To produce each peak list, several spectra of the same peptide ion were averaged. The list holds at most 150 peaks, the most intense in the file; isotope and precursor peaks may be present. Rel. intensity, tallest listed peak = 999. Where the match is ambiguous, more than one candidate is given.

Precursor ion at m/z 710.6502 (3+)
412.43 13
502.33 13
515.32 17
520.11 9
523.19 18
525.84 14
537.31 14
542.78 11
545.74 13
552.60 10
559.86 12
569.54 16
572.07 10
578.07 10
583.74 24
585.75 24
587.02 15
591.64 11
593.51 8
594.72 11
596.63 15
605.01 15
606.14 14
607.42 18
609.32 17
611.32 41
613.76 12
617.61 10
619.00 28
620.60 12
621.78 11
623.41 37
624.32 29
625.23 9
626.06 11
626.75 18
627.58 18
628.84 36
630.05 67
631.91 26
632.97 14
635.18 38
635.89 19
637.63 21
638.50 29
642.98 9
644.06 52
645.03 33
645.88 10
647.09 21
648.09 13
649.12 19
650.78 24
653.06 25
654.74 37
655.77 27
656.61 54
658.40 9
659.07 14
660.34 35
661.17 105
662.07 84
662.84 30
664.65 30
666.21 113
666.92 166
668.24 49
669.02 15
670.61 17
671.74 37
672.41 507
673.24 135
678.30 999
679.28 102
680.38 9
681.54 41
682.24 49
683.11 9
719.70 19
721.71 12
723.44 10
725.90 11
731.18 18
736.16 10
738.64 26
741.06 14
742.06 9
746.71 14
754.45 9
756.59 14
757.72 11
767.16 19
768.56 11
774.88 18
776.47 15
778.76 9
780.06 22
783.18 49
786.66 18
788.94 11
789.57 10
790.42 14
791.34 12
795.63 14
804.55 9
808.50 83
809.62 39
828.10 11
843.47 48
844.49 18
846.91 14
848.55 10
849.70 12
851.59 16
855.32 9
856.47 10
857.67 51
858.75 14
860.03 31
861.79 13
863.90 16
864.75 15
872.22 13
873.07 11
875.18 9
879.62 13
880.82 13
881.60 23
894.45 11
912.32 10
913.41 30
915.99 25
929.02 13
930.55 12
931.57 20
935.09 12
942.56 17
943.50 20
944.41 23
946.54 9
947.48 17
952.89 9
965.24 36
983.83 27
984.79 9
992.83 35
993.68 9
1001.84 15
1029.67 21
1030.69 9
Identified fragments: [(678.30, "parent-H3PO4 3+"), (682.24, "b(14)-H3PO4 2+"), (808.50, "y(15)-H3PO4 2+"), (843.47, "y(7)"), (844.49, "y(7) M+1"), (1029.67, "y(9)"), (1030.69, "y(9) M+1")]
Assignment: NSSQHS(+79.97)VGSHSVSSQEHKK
Confidence: 65%
Other candidates: NSSQHSVGS(+79.97)HSVSSQEHKK - 25%; NSS(+79.97)QHSVGSHSVSSQEHKK - 5%
The peaks do not settle the modification site.

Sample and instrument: The material is from Plasmodium falciparum. Fragmentation: CID. Expect fragment mass errors of up to 0.5 m/z.